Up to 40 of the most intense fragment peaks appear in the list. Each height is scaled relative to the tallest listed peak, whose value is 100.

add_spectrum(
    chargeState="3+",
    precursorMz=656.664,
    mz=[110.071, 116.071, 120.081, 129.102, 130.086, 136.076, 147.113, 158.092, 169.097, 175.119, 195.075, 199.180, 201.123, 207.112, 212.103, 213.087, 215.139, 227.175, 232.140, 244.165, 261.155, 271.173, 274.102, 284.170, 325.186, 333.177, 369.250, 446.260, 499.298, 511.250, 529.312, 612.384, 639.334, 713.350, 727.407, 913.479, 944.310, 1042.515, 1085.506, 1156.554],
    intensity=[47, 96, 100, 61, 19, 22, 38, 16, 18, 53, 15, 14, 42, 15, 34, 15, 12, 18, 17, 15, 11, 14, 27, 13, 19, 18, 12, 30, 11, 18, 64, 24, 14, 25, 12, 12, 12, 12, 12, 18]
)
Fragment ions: 147.113 [y1 +K], 284.170 [y2 +H], 713.350 [y7], 499.298 [b4], 612.384 [b5 +L], 727.407 [b6 +N(deam)], 913.479 [b8 +GE], 1042.515 [b9 +E], 1156.554 [b10 +N], 129.102 [y1-H2O], 130.086 [y1-NH3], 110.071 [H immonium]
Sequence: RQTLLN(deam)GEENVAEAASHK [99%]
Cleavages seen: 9 of 17; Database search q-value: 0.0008; Measured neutral mass: 1966.970 Da

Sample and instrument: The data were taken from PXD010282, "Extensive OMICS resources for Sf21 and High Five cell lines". The study covers Spodoptera frugiperda and Trichoplusia ni. Proteolysis was carried out with trypsin. Fragment m/z values are singly charged equivalents where a charge could be assigned, and as recorded otherwise.